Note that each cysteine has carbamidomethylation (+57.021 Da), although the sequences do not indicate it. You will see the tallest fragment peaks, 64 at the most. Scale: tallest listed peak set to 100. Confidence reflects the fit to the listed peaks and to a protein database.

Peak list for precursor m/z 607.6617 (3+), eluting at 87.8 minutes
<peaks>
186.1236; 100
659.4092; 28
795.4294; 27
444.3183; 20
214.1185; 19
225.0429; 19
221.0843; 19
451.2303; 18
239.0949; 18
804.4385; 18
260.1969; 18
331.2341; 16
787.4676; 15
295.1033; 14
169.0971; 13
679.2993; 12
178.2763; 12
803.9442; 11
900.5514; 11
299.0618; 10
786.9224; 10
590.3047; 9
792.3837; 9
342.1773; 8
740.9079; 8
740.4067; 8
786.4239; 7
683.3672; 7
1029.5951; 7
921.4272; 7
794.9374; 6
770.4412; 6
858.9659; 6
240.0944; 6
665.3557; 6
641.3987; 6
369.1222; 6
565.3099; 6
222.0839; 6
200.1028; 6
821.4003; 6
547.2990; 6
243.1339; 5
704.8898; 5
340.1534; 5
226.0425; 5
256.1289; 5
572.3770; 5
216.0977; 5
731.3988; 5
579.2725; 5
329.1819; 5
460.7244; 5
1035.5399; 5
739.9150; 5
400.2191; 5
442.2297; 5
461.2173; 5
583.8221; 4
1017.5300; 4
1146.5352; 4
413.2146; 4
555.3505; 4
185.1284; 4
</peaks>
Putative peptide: NVQALEIELQSQLALK and an aluminium ion in place of three protons (+23.958 Da), position not fixed by the fragments [probable]
Protein: Keratin, type I cytoskeletal 10 (KRT10, P13645)
Position in protein: 371-386
Taxon: Homo sapiens
Measured neutral mass: 1819.963 Da
Peak labels:
<peaks>
186.1236; 100 <a2>
659.4092; 28 <y6>
795.4294; 27 <y14-H2O(2+)>
444.3183; 20 <y4>
214.1185; 19 <b2>
225.0429; 19 <none>
221.0843; 19 <none>
451.2303; 18 <none>
239.0949; 18 <none>
804.4385; 18 <y14(2+)>
260.1969; 18 <y2>
331.2341; 16 <y3>
787.4676; 15 <y7>
295.1033; 14 <none>
169.0971; 13 <none>
679.2993; 12 <b6>
178.2763; 12 <none>
803.9442; 11 <none>
900.5514; 11 <y8>
299.0618; 10 <none>
786.9224; 10 <none>
590.3047; 9 <none>
792.3837; 9 <b7>
342.1773; 8 <b3>
740.9079; 8 <y13(2+) 13C>
740.4067; 8 <y13(2+)>
786.4239; 7 <none>
683.3672; 7 <none>
1029.5951; 7 <y9>
921.4272; 7 <b8>
794.9374; 6 <none>
770.4412; 6 <y7-NH3>
858.9659; 6 <none>
240.0944; 6 <none>
665.3557; 6 <none>
641.3987; 6 <y6-H2O>
369.1222; 6 <none>
565.3099; 6 <none>
222.0839; 6 <none>
200.1028; 6 <int(QA)>
821.4003; 6 <none>
547.2990; 6 <none>
243.1339; 5 <int(IE)>
704.8898; 5 <y12(2+)>
340.1534; 5 <none>
226.0425; 5 <none>
256.1289; 5 <none>
572.3770; 5 <y5>
216.0977; 5 <int(QS)>
731.3988; 5 <y13-H2O(2+)>
579.2725; 5 <none>
329.1819; 5 <int(LQS)>
460.7244; 5 <none>
1035.5399; 5 <none>
739.9150; 5 <none>
400.2191; 5 <int(SQLA)>
442.2297; 5 <none>
461.2173; 5 <none>
583.8221; 4 <none>
1017.5300; 4 <none>
1146.5352; 4 <none>
413.2146; 4 <b4>
555.3505; 4 <y5-NH3>
185.1284; 4 <int(AL)>
</peaks>

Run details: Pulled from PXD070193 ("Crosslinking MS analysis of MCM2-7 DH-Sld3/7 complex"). The sample originates from Saccharomyces cerevisiae. BS3-crosslinked complex, glycerol gradient purified, acetone precipitated, reduced, alkylated, LysC/trypsin digested, C18 StageTip desalted, Superdex 30 SEC fractionated; nanoLC-MS/MS on Orbitrap Fusion Lumos. The sample: run type: fraction series; material: purified MCM2-7 double hexamer-Sld3/Sld7 protein complex; treatment: BS3 crosslinking; dose: 5 mM BS3; extract: tryptic peptides, size exclusion enriched crosslinked peptides; fraction: SEC fraction 9. The peptides result from digestion with trypsin. The mass spectrometer used for acquisition was Orbitrap Fusion Lumos.